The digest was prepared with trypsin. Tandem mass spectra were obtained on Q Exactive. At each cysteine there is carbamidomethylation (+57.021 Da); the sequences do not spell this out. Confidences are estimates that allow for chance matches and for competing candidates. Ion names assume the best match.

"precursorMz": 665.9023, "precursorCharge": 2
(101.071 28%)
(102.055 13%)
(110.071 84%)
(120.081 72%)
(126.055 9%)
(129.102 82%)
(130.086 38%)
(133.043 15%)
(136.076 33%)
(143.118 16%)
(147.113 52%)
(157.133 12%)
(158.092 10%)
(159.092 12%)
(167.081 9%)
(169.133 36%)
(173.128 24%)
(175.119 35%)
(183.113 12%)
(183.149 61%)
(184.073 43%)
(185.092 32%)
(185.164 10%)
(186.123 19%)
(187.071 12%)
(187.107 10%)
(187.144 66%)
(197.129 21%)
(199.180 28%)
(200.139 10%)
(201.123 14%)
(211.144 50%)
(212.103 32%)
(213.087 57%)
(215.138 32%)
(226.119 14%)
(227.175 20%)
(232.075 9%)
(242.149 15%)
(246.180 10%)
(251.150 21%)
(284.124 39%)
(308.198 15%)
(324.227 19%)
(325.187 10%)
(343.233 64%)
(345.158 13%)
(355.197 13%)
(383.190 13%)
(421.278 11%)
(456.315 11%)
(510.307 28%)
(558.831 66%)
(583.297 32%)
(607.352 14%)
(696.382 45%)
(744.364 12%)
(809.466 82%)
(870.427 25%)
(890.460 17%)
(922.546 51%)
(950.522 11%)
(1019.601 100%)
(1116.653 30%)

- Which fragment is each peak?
    175.119 y1+
  583.297 y4+
  696.382 y5+
  809.466 y6+
  922.546 y7+
  1019.601 y8+
  510.307 y8++
  1116.653 y9+
  558.831 y9++
  215.138 b2+
  158.092 y1-NH3+
  197.129 b2-H2O+
  187.144 a2+
  308.198 LPP internal
  324.227 PLL internal
  421.278 LPPL internal
  120.081 F immonium

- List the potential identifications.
  TLPPLLINFFR
Chance of being right: 0.90
Alternative assignments: none

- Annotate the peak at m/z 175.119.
  For m/z 175.119, the assignment is y1+: the last residue (R), charge 1+.

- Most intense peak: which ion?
  At m/z 1019.601: y8+, corresponding to the last 8 residues (PLLINFFR), charge 1+.

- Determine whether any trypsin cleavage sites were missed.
  None.

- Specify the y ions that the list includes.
  y1, y4, y5, y6, y7, y8 and y9.